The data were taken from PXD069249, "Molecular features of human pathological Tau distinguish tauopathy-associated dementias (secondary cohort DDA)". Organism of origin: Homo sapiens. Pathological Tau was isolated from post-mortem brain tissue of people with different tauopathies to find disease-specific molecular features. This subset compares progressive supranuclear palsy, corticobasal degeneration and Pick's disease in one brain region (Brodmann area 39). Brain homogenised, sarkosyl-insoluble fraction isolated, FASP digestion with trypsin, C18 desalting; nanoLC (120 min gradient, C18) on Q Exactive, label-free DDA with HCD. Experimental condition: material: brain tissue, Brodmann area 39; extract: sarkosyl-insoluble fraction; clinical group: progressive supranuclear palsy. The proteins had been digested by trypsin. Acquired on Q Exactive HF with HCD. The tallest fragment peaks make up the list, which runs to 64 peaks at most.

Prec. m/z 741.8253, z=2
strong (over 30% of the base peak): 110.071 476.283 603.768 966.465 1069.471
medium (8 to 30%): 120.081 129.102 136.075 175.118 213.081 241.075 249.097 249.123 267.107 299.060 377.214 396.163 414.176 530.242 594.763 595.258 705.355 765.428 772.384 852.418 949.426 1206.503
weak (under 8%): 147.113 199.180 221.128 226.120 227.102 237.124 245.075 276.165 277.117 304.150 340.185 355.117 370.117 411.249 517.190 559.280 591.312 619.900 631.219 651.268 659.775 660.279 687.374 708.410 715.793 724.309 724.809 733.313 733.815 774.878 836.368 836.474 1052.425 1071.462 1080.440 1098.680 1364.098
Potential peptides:
1) FEHCNFNDVTTR: almost certain
Modifications: none | Theoretical neutral mass: 1481.6358 Da | Error: +0.2 ppm | Explained intensity: 77% | Bond coverage: 10 of 11 | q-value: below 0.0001 | Neutral mass: 1481.636 Da | Order taken from the database: F1-E2
Labelled peaks:
110.071: immonium H
120.081: immonium F
175.118: y1
213.081: internal HC-CO
241.075: internal HC
249.097: internal EH-H2O
249.123: a2
267.107: internal EH
276.165: y2
277.117: b2
355.117: internal HCN
370.117: internal EHC
377.214: y3
396.163: b3-H2O
414.176: b3
476.283: y4
517.190: b4
591.312: y5
594.763: y10-H2O²⁺
595.258: y10-NH3²⁺
603.768: y10²⁺
631.219: b5
659.775: y11-NH3²⁺
660.279: y11-NH3²⁺ 13C
705.355: y6
733.313: precursor-NH3²⁺
733.815: precursor-NH3²⁺ 13C
852.418: y7
949.426: y8-NH3
966.465: y8
1069.471: y9